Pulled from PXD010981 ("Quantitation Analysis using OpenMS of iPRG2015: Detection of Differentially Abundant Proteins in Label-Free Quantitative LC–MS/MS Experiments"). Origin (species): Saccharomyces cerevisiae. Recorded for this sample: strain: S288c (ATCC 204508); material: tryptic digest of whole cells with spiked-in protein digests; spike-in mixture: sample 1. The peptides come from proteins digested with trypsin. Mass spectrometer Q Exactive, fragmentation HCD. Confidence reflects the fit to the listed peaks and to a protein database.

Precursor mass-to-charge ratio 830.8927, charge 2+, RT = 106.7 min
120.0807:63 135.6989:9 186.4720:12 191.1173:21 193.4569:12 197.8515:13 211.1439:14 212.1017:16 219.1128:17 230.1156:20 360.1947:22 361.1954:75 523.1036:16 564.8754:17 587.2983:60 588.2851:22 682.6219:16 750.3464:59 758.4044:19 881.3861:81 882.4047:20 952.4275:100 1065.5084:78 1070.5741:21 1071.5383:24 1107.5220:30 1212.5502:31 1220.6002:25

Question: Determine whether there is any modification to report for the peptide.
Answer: No modification to report.

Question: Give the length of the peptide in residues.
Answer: Its length is 13 residues.

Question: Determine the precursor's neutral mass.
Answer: 1659.771 Da [(m/z − 1.00728) × 2].

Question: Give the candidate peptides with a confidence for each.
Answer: {"AFETFLAMYPEWR": "very high"}

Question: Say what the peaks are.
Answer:
120.0807,imm F
191.1173,a2
219.1128,b2
361.1954,y2
587.2983,y4
750.3464,y5
881.3861,y6
952.4275,y7
1065.5084,y8

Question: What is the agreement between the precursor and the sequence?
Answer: Using the theoretical m/z of 830.8951, one obtains an error of -2.8 ppm.

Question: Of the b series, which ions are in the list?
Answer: b2.